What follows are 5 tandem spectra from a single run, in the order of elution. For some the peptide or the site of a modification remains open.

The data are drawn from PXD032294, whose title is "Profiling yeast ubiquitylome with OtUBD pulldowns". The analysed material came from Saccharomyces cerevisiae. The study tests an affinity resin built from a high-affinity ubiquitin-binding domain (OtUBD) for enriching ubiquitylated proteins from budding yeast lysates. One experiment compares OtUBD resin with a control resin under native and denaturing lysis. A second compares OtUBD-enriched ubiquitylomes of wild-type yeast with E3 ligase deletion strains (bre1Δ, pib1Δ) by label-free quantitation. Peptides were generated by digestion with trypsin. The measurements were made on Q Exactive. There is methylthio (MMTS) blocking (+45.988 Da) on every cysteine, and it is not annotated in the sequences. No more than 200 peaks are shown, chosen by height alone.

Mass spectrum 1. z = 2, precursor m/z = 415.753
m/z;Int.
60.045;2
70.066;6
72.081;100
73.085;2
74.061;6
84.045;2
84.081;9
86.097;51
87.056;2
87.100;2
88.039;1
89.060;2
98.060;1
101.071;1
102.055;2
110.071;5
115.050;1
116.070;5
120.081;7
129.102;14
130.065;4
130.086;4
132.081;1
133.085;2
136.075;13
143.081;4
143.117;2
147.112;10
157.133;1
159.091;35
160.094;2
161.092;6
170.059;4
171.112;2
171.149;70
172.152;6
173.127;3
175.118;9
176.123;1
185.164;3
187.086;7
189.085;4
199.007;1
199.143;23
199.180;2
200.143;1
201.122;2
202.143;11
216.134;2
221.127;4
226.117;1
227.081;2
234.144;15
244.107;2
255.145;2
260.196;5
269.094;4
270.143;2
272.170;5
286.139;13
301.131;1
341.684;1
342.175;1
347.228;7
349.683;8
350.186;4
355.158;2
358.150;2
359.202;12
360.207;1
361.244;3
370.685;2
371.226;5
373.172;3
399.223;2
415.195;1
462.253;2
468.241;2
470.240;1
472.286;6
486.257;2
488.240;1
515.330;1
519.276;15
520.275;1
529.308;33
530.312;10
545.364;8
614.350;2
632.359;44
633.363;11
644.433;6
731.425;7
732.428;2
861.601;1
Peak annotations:
mz,ion
60.05,imm S
72.08,imm V
73.09,imm V isotope
84.08,imm K-NH3
86.10,imm L/I
87.10,imm L/I isotope
88.04,imm D
129.10,y1-H2O
130.09,y1-NH3
143.12,internal LG-CO
147.11,y1
171.11,internal LG
171.15,a2
172.15,a2 isotope
173.13,internal LS-CO
199.14,b2
201.12,internal LS
216.13,y2-H2O
234.14,y2
286.14,internal LGD
347.23,y3
373.17,internal GDLS
399.22,internal LGDL
462.25,y4
519.28,y5
520.28,y5 isotope
614.35,y6-H2O
632.36,y6
633.36,y6 isotope
731.43,y7
732.43,y7 isotope
Best hit: VVLGDLSK
Estimated probability: 99%
Bond coverage: 7 of 7
Taxon: Saccharomyces cerevisiae
Likely co-fragmented peptide: GGWGISPR [z=2] - b2 115.05, y1 175.12, y2 272.17, b3 301.13, b4 358.15, y3 359.20, y4 472.29, y5 529.31

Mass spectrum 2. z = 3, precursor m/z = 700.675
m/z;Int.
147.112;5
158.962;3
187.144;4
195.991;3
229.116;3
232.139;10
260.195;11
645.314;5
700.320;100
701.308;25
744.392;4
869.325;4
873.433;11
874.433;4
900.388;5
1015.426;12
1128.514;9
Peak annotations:
mz,ion
147.11,y1
229.12,internal VE
260.20,y2
645.31,b6
744.39,b7
873.43,b8
874.43,b8 isotope
900.39,y8
1015.43,y9
1128.51,y10
Best hit: KNSDSLVEVIDGSHDEDLK
Estimated probability: 90%
Bond coverage: 8 of 18
Taxon: Saccharomyces cerevisiae

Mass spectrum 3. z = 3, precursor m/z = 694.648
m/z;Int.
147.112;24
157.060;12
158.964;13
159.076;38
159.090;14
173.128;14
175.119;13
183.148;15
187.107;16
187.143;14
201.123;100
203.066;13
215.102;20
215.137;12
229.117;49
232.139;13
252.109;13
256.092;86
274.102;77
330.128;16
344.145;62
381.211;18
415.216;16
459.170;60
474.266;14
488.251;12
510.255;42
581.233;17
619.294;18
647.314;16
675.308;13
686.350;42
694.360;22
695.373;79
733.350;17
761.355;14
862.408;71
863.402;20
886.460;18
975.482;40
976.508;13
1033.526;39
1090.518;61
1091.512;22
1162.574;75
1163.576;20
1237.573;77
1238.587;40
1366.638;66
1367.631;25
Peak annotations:
mz,ion
147.11,y1
159.08,b2
187.11,internal DV-CO
187.14,internal LT-CO
201.12,y2-NH3
203.07,internal SD
215.10,internal DV
215.14,internal LT
229.12,internal DL
252.11,internal NH
256.09,b3-H2O
274.10,b3
330.13,internal DDV
344.15,internal DLD
381.21,y3
459.17,internal DLDD
488.25,y8++
510.26,y4
619.29,y10++
647.31,y5
675.31,y11-NH3++
733.35,y12++
761.36,y6
862.41,y7
975.48,y8
1090.52,y9
1091.51,y9 isotope
1237.57,y10
1238.59,y10 isotope
1366.64,y11
1367.63,y11 isotope
Best hit: ASDLDDVEFDLTNHEYAK
Estimated probability: 99%
Bond coverage: 13 of 17
Taxon: Saccharomyces cerevisiae

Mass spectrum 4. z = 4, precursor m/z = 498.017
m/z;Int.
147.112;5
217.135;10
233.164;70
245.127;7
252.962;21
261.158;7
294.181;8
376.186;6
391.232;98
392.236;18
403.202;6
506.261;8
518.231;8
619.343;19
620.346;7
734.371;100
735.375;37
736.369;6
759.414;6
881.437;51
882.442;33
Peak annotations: nothing assigned
Best hit: unknown

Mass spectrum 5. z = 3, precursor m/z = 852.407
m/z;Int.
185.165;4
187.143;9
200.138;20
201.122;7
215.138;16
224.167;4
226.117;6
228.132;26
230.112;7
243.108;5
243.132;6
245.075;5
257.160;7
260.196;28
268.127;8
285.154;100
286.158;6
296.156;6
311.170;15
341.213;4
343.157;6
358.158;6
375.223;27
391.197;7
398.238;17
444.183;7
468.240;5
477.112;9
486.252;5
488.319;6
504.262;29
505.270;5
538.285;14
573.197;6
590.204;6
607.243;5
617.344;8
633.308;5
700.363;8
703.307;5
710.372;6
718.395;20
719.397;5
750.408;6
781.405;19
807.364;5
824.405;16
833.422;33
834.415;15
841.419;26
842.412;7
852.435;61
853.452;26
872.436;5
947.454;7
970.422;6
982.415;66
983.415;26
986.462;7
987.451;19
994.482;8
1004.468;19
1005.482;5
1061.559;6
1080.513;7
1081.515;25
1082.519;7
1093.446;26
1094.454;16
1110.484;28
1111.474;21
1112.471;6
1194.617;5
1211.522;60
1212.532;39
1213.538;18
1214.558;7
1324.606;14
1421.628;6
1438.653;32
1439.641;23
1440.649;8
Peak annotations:
mz,ion
187.14,internal LT-CO
200.14,internal IN-CO
201.12,internal LS
215.14,internal LT
228.13,internal IN
230.11,internal TQ
243.11,internal NQ
243.13,internal LE
245.08,internal ED
257.16,a3
260.20,y2
268.13,b3-NH3
285.15,b3
286.16,b3 isotope
358.16,internal LED
375.22,y3
391.20,internal YIN
398.24,b4
444.18,internal SNNQ
468.24,b5-NH3
486.25,y4-H2O
504.26,y4
505.27,y4 isotope
617.34,y5
718.40,y6
719.40,y6 isotope
833.42,y7
841.42,b8
982.42,y8
983.42,y8 isotope
986.46,b9-H2O
987.45,b9-NH3
1004.47,b9
1093.45,y9-NH3
1094.45,y9-NH3 isotope
1110.48,y9
1211.52,y10
1212.53,y10 isotope
1213.54,y10 2nd isotope
1214.56,b11-NH3
1324.61,y11
1421.63,y12-NH3
1438.65,y12
Best hit: NGLLSNNQYINLTQCDTLEDLK
Estimated probability: 99%
Bond coverage: 15 of 21
Taxon: Saccharomyces cerevisiae